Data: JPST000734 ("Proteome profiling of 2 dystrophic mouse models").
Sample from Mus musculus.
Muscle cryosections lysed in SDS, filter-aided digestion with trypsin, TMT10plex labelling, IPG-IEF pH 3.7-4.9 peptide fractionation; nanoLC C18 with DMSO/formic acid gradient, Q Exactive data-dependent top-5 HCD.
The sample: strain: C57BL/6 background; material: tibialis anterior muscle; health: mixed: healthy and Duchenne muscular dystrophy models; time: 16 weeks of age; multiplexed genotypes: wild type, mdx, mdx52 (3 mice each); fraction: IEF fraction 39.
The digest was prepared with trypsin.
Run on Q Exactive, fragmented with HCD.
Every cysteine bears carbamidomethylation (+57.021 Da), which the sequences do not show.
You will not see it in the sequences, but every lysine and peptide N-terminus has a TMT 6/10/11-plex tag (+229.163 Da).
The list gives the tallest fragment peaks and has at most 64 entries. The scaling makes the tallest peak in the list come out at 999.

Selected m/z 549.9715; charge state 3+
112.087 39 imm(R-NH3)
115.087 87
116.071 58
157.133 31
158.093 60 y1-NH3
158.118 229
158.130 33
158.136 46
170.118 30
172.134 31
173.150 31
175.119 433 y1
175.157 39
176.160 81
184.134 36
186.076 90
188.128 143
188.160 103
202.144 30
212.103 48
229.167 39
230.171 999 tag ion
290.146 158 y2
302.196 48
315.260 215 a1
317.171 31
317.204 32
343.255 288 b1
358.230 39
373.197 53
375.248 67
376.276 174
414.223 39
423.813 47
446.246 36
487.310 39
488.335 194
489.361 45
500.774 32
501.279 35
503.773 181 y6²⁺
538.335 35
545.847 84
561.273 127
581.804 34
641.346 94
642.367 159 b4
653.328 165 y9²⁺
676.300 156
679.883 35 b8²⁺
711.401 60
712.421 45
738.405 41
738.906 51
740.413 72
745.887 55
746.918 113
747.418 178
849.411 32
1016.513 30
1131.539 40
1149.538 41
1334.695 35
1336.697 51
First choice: LPSDTEKEDR, probability 0.90
Mods: only the fixed ones; Mass error: +2.8 ppm; Bonds covered: 4 of 9; From protein: Reticulon-4 (Rtn4, Q99P72); Taxon: Mus musculus